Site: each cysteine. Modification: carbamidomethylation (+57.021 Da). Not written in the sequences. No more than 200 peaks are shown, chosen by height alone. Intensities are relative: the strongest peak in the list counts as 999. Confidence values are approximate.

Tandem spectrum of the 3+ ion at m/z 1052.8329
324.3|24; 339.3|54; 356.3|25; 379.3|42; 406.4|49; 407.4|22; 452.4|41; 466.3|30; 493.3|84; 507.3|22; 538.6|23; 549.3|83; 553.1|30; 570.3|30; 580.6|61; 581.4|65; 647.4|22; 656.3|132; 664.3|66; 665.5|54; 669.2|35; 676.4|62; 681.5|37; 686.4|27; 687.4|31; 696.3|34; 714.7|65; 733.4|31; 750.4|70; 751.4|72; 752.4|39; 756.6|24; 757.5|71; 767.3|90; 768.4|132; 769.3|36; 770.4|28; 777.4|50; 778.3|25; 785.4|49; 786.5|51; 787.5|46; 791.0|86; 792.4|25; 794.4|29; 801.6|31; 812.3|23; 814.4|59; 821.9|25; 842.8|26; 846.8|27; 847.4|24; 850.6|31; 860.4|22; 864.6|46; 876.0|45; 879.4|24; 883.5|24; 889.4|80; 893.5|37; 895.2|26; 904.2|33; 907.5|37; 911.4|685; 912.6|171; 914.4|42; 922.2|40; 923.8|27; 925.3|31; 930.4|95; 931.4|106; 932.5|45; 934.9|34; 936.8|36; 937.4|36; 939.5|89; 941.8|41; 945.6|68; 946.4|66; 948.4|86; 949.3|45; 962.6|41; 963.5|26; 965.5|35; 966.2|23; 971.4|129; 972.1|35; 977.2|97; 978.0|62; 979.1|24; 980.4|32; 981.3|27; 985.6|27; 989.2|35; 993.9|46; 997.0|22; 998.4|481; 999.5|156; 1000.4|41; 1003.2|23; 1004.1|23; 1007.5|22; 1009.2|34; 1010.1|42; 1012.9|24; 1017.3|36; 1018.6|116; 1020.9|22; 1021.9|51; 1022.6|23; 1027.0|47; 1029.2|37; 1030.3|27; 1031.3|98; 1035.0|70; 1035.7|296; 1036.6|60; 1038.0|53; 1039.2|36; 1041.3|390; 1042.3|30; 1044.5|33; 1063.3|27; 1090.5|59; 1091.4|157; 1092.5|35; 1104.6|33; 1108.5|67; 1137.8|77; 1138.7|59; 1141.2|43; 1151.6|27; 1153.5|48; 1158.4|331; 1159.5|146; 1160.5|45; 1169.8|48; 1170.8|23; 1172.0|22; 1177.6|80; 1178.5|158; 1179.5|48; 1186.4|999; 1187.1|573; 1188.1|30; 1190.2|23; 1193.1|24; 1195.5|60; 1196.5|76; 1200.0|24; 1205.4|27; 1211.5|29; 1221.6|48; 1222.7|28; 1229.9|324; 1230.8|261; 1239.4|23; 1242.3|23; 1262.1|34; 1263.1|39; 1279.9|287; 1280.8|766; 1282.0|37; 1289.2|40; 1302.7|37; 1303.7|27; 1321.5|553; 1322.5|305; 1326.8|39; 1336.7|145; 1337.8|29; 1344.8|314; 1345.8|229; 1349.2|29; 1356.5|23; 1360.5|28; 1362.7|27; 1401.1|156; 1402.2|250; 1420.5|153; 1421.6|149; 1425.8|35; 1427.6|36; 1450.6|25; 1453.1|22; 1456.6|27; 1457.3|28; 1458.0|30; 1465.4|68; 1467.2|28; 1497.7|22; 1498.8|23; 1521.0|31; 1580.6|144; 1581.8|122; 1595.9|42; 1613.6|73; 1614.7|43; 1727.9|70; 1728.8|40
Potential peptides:
1) QVQLETSPPTYASIVDSESGKKDDDYQR (prob. 99%)
Mods: none | Chemical formula: C134H210N36O52 | Precursor error: -4.0 ppm | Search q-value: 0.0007 | Taxon: Magallana gigas
Annotated peaks:
m/z 466.3: y3
m/z 696.3: y5
m/z 939.5: y7
m/z 1211.5: y10
m/z 1186.4: y21++
m/z 1229.9: y22++
m/z 1344.8: y24++
m/z 1401.1: y25++
m/z 977.2: y26+++
m/z 883.5: b8
m/z 980.4: b9
m/z 768.4: b7-H2O
m/z 1279.9: y23++ or b24-H2O++

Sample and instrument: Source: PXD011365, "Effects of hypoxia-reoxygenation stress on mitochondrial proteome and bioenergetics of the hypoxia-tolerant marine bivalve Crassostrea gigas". Species: Magallana gigas. Sample details: material: gill mitochondria; extract: phosphoprotein-enriched mitochondrial proteins. The protease here was trypsin. MS2 resolution: low (0.5 m/z tolerance).